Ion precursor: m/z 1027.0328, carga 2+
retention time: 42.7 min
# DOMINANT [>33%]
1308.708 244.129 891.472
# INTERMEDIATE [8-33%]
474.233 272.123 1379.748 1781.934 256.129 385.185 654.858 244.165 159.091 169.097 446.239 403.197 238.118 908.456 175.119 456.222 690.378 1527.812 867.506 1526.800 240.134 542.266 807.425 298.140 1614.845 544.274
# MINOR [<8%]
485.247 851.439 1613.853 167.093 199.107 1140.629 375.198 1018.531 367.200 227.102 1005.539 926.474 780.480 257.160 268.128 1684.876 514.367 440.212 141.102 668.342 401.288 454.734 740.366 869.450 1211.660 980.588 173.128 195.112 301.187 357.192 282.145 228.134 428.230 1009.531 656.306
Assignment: (cam)-DVPASFAPAC(cam)LSHEIIIR (0.65); or D(cam)VPASFAPAC(cam)LSHEIIIR (0.10); or something unlisted (0.25)
Too few site-determining ions to place the modification firmly.
Neutral mass: 2052.051 Da
Assignments (top candidate): 175.12 is y1, 401.29 is y3, 514.37 is y4, 780.48 is y6, 867.51 is y7, 980.59 is y8, 1140.63 is y9, 1211.66 is y10, 1308.71 is y11, 654.86 is y11++, 1379.75 is y12, 690.38 is y12++, 1526.80 is y13, 1613.85 is y14, 807.43 is y14++, 1684.88 is y15, 1781.93 is y16, 891.47 is y16++, 272.12 is b2, 440.21 is b4, 656.31 is b6-H2O, 244.13 is a2, 1018.53 is p-NH3++, 141.10 is internal-PA-CO, 169.10 is internal-PA, 238.12 is internal-PAS-H2O, 240.13 is internal-APA, 256.13 is internal-PAS, 403.20 is internal-PASF, 474.23 is internal-PASFA, 1527.81 is y13 iso1, 1614.85 is y14 iso1

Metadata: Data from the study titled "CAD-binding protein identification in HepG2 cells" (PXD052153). Species of origin: Homo sapiens. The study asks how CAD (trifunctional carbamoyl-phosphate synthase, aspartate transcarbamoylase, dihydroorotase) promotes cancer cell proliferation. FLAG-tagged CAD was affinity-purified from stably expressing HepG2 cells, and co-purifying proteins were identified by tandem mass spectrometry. Proteins were proteolysed with trypsin. The mass spectrometer used was Q Exactive, with HCD as the fragmentation method.